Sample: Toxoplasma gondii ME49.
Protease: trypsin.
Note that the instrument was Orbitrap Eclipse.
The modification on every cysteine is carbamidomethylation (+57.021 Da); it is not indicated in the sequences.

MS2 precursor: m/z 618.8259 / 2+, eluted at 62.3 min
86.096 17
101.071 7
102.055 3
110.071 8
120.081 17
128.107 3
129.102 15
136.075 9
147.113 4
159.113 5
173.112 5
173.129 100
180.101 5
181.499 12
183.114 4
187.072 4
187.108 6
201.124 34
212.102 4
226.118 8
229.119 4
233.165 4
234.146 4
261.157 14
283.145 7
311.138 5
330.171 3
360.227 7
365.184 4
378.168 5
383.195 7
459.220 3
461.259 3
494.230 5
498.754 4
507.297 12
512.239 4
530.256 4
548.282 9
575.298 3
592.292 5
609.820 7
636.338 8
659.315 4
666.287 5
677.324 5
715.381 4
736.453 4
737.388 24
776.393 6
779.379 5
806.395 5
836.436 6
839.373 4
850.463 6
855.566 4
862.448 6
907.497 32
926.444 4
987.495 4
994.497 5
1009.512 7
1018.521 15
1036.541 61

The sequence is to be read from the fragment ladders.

Precursor at m/z 618.8259 and 2+, hence neutral mass 1235.637 Da.

Reading the y ions from the C-terminus, with water plus a proton (19.018) as the start:
y1 147.113: +128.095 = K
y2 261.157: +114.044 = N
y3 360.227: +99.070 = V
y4 507.297: +147.070 = F
y5 636.338: +129.041 = E
y6 737.388: +101.050 = T
y7 850.463: +113.075 = L/I
y8 907.497: +57.034 = G
y9 1036.541: +129.044 = E
MH+ exceeds the last y ion by 200.10, corresponding to a gap, perhaps L/I + S, or T + V

Stepping through the b ions from the N-terminus, beginning from a proton (1.007):
b2 201.124: +200.117 = a gap, perhaps L/I + S, or T + V
b3 330.171: +129.047 = E

Reading, N- to C-terminus: (200.117 Da)EGLTEFVNK (unresolved stretches are given as masses). Mass does not tell L from I, so L stands for either.

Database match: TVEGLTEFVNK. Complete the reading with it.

Gap 200.117 -> TV (200.116)
The whole peptide comes to 1235.640 Da, against 1235.637 measured.

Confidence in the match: almost certain, 99%
Annotation: immonium L/I = 86.096, immonium E = 102.055, immonium F = 120.081, y_1-H2O = 129.102, y_1 = 147.113, a_2 = 173.129, b_2-H2O = 183.114, internal EG = 187.072, b_2 = 201.124, internal VE = 229.119, y_2 = 261.157, b_3 = 330.171, y_3 = 360.227, internal TEF = 378.168, y_4 = 507.297, parent-H2O++ = 609.820, y_5 = 636.338, y_6 = 737.388, y_7 = 850.463, y_8 = 907.497, y_9-H2O = 1018.521, y_9 = 1036.541